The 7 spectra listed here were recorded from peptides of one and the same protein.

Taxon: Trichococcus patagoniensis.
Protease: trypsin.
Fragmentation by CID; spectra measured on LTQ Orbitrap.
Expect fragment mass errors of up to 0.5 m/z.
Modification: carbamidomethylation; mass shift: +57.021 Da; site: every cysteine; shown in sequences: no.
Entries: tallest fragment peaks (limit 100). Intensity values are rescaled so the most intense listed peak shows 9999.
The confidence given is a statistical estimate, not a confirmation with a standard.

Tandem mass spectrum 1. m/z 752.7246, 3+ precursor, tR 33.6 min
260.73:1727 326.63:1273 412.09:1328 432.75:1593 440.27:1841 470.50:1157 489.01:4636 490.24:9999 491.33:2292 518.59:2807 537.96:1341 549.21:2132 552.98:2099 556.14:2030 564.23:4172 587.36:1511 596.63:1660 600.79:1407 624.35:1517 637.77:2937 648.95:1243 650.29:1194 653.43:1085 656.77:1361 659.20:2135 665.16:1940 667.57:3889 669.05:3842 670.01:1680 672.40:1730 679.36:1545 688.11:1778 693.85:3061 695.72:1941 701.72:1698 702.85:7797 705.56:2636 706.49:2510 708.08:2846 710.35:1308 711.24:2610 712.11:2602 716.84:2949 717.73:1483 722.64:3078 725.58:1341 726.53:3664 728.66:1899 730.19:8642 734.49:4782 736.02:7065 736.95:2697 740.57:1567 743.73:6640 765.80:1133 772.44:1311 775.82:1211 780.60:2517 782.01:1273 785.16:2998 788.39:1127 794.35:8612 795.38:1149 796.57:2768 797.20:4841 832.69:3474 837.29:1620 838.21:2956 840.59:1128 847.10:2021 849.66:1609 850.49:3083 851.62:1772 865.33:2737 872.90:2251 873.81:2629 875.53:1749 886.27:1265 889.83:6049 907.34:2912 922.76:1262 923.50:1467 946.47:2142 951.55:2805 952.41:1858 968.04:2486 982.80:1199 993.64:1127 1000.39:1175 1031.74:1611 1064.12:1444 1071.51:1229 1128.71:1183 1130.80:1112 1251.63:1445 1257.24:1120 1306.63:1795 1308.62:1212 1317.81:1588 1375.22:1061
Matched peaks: b5 at 556.14, y5 at 564.23, y13^2 at 637.77, y6 at 665.16, b6 at 669.05, b6 13C at 670.01, y14^2 at 701.72, y15^2 at 730.19, y7 at 736.02, y7 13C at 736.95, y16^2 at 765.80, y17^2 at 794.35, b17^2 at 796.57, b8 at 797.20, b18^2 at 847.10, y18^2 at 850.49, y19^2 at 907.34, y22^2 at 1064.12, b14 at 1306.63
Matches:
1) EAEIIIGAGQPGAVTIATNM(+15.99)AGR (confident)

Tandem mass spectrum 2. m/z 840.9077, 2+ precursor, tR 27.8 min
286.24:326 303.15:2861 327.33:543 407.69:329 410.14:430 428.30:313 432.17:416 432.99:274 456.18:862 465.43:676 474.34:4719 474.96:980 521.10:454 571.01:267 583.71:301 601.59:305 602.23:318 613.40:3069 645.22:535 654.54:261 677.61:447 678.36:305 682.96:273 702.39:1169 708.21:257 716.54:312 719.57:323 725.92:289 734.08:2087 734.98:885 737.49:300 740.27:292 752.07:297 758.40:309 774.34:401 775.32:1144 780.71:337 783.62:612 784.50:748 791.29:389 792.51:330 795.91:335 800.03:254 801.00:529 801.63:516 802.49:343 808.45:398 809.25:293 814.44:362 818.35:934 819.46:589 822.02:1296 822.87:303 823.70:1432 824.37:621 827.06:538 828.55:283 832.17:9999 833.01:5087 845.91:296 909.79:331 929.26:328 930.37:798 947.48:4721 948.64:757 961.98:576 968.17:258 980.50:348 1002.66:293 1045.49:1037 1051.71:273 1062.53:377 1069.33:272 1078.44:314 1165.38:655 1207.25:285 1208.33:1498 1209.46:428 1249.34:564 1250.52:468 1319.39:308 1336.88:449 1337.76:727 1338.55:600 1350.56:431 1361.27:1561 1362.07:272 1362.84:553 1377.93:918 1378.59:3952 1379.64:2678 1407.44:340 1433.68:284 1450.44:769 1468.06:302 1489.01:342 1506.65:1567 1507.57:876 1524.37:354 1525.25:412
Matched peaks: y2 at 303.15, a4 at 428.30, y3 at 432.17, b4 at 456.18, y7^2 at 474.34, b5-17 at 602.23, y9^2 at 613.40, y5-17 at 702.39, y12-18^2 or y12-17^2 at 775.32, y6 at 818.35, y6 13C at 819.46, precursor-18^2 at 832.17, y7-17 at 930.37, y7 at 947.48, y7 13C at 948.64, y8-17 at 1045.49, y8 at 1062.53, a11 at 1350.56, b11 at 1378.59, b11 13C at 1379.64, b12 at 1506.65, b12 13C at 1507.57
Matches:
1) NVLEYDEVMREQR (confident)

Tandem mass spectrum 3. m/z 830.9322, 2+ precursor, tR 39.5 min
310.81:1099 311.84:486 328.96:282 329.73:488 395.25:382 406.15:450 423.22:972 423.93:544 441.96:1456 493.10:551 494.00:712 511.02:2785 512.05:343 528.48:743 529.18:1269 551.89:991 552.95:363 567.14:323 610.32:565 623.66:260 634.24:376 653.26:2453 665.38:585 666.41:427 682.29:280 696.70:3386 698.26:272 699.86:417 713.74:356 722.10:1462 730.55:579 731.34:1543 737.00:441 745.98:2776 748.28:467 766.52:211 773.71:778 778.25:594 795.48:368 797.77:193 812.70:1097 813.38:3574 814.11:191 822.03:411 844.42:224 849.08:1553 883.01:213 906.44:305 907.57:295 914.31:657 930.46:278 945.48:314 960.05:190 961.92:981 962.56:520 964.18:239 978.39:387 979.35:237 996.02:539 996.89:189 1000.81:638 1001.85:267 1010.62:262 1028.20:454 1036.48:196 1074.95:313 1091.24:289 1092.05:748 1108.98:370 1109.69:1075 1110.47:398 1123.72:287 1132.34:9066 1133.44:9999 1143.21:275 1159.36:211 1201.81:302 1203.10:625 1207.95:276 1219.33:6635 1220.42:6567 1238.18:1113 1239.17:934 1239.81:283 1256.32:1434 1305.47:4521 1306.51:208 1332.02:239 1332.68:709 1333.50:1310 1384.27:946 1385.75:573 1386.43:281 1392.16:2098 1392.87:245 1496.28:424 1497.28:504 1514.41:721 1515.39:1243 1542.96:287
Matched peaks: b3-18 at 310.81, b3 at 328.96, y3 at 423.22, b4-18 at 423.93, b4 at 441.96, b5-18 at 511.02, b5 at 529.18, y4 at 551.89, y4 13C at 552.95, y6 at 778.25, b9-18 at 978.39, b10-18 at 1091.24, y9 at 1132.34, y10 at 1219.33, b11 at 1238.18, b11 13C at 1239.17
Matches:
1) EAQLSPEQILEFEK (confident)

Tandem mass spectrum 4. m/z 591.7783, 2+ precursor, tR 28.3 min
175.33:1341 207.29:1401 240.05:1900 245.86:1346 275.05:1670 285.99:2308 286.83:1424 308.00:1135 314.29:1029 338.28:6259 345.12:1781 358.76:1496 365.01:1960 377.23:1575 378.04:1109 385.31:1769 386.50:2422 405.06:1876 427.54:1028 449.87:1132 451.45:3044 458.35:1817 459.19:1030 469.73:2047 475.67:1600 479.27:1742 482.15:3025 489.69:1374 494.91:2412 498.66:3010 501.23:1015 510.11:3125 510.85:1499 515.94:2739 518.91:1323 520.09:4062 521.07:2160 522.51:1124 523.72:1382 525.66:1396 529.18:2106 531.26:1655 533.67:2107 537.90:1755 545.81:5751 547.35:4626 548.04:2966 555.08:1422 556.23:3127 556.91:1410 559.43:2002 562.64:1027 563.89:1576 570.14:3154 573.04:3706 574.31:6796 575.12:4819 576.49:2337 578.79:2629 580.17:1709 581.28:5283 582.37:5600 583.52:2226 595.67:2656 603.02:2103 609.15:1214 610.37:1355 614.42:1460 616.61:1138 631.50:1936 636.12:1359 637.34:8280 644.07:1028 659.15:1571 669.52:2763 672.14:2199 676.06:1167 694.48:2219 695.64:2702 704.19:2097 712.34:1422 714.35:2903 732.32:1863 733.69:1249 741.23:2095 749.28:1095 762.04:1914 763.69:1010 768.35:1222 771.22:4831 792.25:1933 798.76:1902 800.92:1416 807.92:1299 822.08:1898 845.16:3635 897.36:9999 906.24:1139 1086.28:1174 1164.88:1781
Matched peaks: b3 at 285.99, y2 at 338.28, y3 at 451.45, y8^2 at 498.66, y4 at 580.17, precursor-18^2 at 582.37, y5 at 637.34, b7-18 at 714.35, b7 at 732.32, y6 at 768.35, b8 at 845.16, y7 at 897.36
Matches:
1) DAVEMGELYR (confident)

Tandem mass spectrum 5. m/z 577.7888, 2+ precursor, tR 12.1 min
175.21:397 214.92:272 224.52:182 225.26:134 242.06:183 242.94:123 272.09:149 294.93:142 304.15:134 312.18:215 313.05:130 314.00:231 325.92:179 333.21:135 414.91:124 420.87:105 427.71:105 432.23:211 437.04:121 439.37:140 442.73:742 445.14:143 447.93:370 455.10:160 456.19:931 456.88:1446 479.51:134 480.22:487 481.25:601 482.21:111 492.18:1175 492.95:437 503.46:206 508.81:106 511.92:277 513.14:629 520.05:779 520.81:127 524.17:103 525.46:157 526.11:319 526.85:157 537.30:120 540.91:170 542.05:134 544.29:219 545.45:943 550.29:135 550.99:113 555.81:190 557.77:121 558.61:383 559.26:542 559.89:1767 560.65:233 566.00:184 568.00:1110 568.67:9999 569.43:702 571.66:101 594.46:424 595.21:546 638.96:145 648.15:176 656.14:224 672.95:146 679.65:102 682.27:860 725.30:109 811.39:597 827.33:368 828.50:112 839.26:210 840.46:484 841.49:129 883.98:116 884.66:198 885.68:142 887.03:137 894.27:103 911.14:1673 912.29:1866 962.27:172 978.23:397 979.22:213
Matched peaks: y1 at 175.21, a2 at 214.92, y3 at 432.23, y7^2 at 456.88, y8^2 at 513.14, b5 at 559.89, precursor-18^2 at 568.67, y4 at 595.21, y5 at 682.27, y6 at 811.39, y7 at 912.29
Matches:
1) ELTESYKER (confident)

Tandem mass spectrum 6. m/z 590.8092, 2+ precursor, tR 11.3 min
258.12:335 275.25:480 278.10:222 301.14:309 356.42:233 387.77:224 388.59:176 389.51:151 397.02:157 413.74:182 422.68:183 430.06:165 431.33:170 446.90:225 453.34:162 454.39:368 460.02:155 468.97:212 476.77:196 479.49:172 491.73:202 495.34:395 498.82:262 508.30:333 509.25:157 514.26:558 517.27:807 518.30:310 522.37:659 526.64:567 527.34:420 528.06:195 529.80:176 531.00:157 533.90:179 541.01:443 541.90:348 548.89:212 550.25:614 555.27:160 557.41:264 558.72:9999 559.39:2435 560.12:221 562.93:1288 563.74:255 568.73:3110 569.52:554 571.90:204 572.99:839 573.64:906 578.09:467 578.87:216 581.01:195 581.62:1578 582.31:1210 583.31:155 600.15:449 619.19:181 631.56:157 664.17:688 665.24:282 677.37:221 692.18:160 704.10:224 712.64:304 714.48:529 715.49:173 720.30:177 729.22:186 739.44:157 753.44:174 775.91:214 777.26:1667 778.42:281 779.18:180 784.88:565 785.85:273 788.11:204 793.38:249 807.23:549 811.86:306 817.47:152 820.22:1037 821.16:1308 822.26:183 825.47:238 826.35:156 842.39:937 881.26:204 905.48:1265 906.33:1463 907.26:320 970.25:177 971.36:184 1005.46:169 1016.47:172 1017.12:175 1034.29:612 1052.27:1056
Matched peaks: y2 at 275.25, y4 or b4 at 517.27, precursor-18^2 at 581.62, y6 at 777.26, y6 13C at 778.42, b6 at 793.38, y7 at 905.48, b7 at 906.33, b7 13C at 907.26, b8 at 1034.29
Matches:
1) M(+15.99)QKLM(+15.99)EIQK (confident)

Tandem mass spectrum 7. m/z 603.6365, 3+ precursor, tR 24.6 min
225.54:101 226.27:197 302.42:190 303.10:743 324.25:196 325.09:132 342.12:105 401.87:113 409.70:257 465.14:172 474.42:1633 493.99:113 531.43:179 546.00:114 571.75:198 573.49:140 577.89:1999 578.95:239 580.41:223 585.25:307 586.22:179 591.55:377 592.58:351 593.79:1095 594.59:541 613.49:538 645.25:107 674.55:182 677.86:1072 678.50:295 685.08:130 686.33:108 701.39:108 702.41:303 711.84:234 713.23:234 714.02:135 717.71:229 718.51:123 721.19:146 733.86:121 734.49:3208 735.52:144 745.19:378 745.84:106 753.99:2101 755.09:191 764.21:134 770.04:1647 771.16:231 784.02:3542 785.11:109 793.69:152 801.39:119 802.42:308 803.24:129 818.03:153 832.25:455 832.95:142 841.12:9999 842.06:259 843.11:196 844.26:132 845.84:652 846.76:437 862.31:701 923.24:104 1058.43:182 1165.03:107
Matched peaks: y2 at 303.10, y6^2 at 409.70, y7^2 at 474.42, y9^2 at 613.49, y10^2 at 677.86, y5-17 at 702.41, y11^2 at 734.49, b12^2 at 753.99, y12^2 at 784.02, y13^2 at 841.12, b7 at 862.31
Matches:
1) KNVLEYDEVMREQR (confident)

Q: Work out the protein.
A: Protein translocase subunit SecA (secA, A0A2T5IMH3).

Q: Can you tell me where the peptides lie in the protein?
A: ELTESYKER (43-51), DAVEMGELYR (137-146), EAEIIIGAGQPGAVTIATNMAGR (467-489), KNVLEYDEVMREQR (597-610), NVLEYDEVMREQR (598-610), EAQLSPEQILEFEK (702-715), MQKLMEIQK (824-832).

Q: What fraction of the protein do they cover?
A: covered=79; length=849 residues; coverage=9%